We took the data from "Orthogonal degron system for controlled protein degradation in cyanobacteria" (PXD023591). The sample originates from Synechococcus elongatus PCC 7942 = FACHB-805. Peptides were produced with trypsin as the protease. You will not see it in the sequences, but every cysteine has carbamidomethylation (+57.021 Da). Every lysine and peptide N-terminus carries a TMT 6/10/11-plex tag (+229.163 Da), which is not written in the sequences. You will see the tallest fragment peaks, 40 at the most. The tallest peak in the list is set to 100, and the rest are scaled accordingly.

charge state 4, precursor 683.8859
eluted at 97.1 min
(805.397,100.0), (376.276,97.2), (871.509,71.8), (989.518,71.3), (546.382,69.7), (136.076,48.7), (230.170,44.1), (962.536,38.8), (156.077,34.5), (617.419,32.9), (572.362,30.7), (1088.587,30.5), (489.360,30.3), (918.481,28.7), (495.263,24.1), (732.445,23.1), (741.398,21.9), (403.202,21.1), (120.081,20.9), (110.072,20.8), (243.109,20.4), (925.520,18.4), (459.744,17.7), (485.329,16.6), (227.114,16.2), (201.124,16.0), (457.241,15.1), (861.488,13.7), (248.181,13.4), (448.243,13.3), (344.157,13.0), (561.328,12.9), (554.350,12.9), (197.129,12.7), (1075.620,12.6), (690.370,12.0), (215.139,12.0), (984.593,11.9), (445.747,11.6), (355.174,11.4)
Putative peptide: AM(ox)LEDIAVLTGGQLITEDAGLK
Posterior probability: 0.99
PTMs: oxidation on M2; Chemical formula: C114[13C]8H208N26[15N]2O39S; Cleavages seen: 15 of 21; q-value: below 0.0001; Observed mass: 2731.514 Da; Residues whose order the peaks leave open: A1-M2, L9-L14
Peak identities: y1+ at 376.276 | y2+ at 489.360 | y3+ at 546.382 | y4+ at 617.419 | y5+ at 732.445 | y6+ at 861.488 | y7+ at 962.536 | y8+ at 1075.620 | b2+ at 448.243 | b3+ at 561.328 | b4+ at 690.370 | b5+ at 805.397 | b6+ at 918.481 | b7+ at 989.518 | b8+ at 1088.587 | b5-CH4SO+ at 741.398 | b7-CH4SO+ at 925.520 | int. LT-H2O at 197.129 | int. LT at 215.139 | int. GGQ at 243.109 | int. TGGQ at 344.157 | cleaved tag at 230.170